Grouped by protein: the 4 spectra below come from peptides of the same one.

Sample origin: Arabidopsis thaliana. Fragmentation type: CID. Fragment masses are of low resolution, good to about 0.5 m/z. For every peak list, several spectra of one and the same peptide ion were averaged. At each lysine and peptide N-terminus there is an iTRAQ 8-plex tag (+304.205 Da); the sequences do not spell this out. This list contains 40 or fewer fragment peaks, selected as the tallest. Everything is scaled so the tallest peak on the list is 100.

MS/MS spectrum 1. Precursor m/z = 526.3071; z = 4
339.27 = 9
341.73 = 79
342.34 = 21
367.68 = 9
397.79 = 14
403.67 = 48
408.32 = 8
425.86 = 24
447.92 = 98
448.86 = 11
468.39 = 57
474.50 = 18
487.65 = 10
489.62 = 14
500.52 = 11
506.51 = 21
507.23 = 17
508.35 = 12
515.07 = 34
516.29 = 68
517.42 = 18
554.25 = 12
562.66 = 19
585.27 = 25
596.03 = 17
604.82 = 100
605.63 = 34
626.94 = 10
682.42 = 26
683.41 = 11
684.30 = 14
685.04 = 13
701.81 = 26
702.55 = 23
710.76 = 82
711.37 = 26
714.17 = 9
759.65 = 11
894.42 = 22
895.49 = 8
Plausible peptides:
1. LKQETPDPPEALR (high)
Assigned peaks: 341.73 (y6++) | 425.86 (b2++) | 447.92 (y8++) | 562.66 (y10++ or y12+++) | 585.27 (y5) | 604.82 (b5++) | 626.94 (y11++) | 682.42 (y6) | 683.41 (y6 M+1) | 710.76 (b7++) | 759.65 (b8++) | 894.42 (y8) | 895.49 (y8 M+1)

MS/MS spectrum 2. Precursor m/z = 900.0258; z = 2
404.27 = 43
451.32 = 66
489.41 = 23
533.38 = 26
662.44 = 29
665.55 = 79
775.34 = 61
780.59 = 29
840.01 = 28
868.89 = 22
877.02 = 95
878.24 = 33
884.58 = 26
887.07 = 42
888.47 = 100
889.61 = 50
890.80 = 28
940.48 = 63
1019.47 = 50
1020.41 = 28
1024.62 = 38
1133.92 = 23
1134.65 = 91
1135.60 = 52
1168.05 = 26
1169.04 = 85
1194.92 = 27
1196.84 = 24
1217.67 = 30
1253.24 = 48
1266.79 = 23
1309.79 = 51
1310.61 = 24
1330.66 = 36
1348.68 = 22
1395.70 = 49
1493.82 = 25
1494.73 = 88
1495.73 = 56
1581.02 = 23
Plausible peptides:
1. VEELIMDTLK (high)
Assigned peaks: 404.27 (b1) | 451.32 (y1) | 533.38 (b2) | 662.44 (b3) | 665.55 (y3) | 775.34 (b4) | 780.59 (y4) | 888.47 (b5) | 889.61 (b5 M+1) | 1019.47 (b6) | 1020.41 (b6 M+1) | 1024.62 (y6) | 1134.65 (b7) | 1135.60 (b7 M+1) | 1217.67 (b8-H2O) | 1266.79 (y8) | 1330.66 (b9-H2O) | 1348.68 (b9) | 1395.70 (y9)

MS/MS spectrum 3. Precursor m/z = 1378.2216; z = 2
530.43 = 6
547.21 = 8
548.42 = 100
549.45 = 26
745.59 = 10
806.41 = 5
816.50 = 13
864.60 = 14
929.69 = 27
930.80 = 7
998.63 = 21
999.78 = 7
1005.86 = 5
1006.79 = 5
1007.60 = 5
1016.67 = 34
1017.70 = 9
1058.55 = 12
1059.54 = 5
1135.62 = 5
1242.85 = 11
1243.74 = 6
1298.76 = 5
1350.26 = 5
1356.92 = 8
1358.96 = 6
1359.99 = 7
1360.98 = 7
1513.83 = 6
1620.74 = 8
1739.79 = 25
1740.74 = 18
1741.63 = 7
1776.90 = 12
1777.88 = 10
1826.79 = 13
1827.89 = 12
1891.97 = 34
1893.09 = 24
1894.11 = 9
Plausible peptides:
1. IAQQALSPENTYGVDSGGDPK (high)
Assigned peaks: 530.43 (y2-H2O) | 548.42 (y2) | 549.45 (y2 M+1) | 745.59 (b4) | 816.50 (b5) | 864.60 (y6) | 929.69 (b6) | 930.80 (b6 M+1) | 998.63 (b7-H2O) | 1005.86 (y17++) | 1016.67 (b7) | 1017.70 (b7 M+1) | 1135.62 (y9) | 1242.85 (b9) | 1243.74 (b9 M+1) | 1298.76 (y10) | 1356.92 (b10) | 1513.83 (y12) | 1620.74 (b12) | 1739.79 (y14) | 1740.74 (y14 M+1) | 1776.90 (b14) | 1777.88 (b14 M+1) | 1826.79 (y15) | 1827.89 (y15 M+1) | 1891.97 (b15) | 1893.09 (b15 M+1)

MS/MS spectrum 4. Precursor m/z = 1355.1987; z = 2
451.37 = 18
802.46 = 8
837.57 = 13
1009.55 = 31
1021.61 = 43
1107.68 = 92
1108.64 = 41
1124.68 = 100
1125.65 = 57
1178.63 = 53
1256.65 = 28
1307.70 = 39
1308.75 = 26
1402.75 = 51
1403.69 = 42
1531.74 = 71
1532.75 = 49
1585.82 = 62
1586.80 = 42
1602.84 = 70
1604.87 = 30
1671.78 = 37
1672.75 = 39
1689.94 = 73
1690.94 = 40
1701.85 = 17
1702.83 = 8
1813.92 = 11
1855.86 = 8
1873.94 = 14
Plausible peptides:
1. VLSEYLDMFEASPSPNSSK (high)
Assigned peaks: 451.37 (y1) | 1009.55 (b6) | 1107.68 (y8) | 1108.64 (y8 M+1) | 1124.68 (b7) | 1125.65 (b7 M+1) | 1178.63 (y9) | 1307.70 (y10) | 1308.75 (y10 M+1) | 1402.75 (b9) | 1403.69 (b9 M+1) | 1531.74 (b10) | 1532.75 (b10 M+1) | 1585.82 (y12) | 1586.80 (y12 M+1) | 1602.84 (b11) | 1671.78 (b12-H2O) | 1672.75 (b12-H2O M+1) | 1689.94 (b12) | 1690.94 (b12 M+1) | 1813.92 (y14) | 1855.86 (b14-H2O) | 1873.94 (b14)

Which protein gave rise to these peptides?
Presequence protease 1, chloroplastic/mitochondrial (PREP1, Q9LJL3).

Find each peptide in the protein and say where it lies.
IAQQALSPENTYGVDSGGDPK (277-297), VLSEYLDMFEASPSPNSSK (336-354), VEELIMDTLK (461-470), LKQETPDPPEALR (608-620).

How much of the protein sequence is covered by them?
Coverage 6% (63/1080 residues).